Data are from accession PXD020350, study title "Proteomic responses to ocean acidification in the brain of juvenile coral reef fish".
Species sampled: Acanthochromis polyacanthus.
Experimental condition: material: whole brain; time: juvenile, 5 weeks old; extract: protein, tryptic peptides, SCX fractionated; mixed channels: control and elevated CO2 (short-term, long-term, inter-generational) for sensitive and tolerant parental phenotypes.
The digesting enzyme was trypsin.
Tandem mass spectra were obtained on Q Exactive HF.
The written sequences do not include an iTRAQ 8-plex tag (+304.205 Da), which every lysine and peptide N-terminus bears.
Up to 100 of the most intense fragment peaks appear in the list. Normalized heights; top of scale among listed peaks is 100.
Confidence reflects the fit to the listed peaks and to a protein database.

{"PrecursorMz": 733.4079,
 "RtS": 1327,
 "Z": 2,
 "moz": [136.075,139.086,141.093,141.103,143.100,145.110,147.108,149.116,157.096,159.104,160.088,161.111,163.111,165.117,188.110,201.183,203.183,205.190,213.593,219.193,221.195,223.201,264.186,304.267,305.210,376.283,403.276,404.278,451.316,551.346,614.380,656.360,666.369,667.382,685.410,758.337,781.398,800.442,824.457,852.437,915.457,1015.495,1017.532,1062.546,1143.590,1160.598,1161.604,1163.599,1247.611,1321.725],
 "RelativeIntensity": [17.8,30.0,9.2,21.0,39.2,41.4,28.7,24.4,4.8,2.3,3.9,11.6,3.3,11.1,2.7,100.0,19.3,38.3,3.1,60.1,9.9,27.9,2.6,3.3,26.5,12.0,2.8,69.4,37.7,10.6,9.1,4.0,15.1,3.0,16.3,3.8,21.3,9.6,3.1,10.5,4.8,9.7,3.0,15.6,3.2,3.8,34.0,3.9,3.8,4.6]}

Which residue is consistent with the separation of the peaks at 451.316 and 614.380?
The two peaks differ by 163.064; this matches tyrosine (Y), residue mass 163.063.

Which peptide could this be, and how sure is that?
VFDDAYK
Posterior probability: 0.99
Runners-up: none

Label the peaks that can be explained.
136.075 is immonium Y | 305.210 is whole tag | 376.283 is a1 | 404.278 is b1 | 451.316 is y1 | 551.346 is b2 | 614.380 is y2 | 666.369 is b3 | 685.410 is y3 | 781.398 is b4 | 800.442 is y4 | 852.437 is b5 | 915.457 is y5 | 1015.495 is b6 | 1062.546 is y6

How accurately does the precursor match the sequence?
A theoretical m/z of 733.4110 puts the error at -4.2 ppm.

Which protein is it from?
Vesicle-fusing ATPase (A0A3Q1GQH4), residues 594 to 600 (other genes whose proteins hold it: 1).

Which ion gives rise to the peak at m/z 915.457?
The ion y5 gives the peak at m/z 915.457; it corresponds to the last 5 residues (DDAYK), charge 1+.